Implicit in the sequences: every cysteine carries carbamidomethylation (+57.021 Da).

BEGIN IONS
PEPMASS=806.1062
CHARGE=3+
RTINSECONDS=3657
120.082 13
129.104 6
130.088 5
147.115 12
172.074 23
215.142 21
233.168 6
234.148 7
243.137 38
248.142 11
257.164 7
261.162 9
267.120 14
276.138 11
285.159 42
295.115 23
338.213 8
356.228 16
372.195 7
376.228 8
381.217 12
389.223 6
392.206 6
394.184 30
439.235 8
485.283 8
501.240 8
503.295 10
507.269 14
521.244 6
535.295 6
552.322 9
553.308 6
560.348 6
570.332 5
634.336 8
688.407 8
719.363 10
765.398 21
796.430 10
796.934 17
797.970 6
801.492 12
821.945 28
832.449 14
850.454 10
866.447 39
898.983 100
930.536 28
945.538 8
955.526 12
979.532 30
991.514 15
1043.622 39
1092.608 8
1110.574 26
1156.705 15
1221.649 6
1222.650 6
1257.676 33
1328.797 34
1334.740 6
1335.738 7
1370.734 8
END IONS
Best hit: MYVLLPGPPSELKPMFLQEAR, probability 90%
PTMs: none
Calculated monoisotopic mass: 2415.2694 Da
Share of listed intensity explained: 28%
Bonds covered: 7 of 20
Species: Carnobacterium maltaromaticum
Assignments: 898.983: y16++, 394.184: b3, 821.945: y14++, 295.115: b2, 991.514: y8, 507.269: b4, 267.120: a2, 120.082: imm(F), 955.526: y17++, 850.454: y15++, 376.228: YVL internal, 389.223: FLQ internal, 392.206: MFL internal

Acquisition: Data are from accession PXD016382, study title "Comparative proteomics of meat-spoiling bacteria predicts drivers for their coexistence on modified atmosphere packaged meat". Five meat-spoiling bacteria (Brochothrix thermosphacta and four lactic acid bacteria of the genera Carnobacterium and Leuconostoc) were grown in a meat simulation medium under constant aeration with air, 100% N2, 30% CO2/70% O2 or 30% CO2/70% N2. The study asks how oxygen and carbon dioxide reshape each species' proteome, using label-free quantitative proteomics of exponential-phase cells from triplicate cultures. Sample conditions: material: bacterial cells; medium: meat simulation medium; time: exponential growth phase. Digestion protease: trypsin. The instrument in this experiment was Q Exactive HF-X; ions were fragmented by HCD.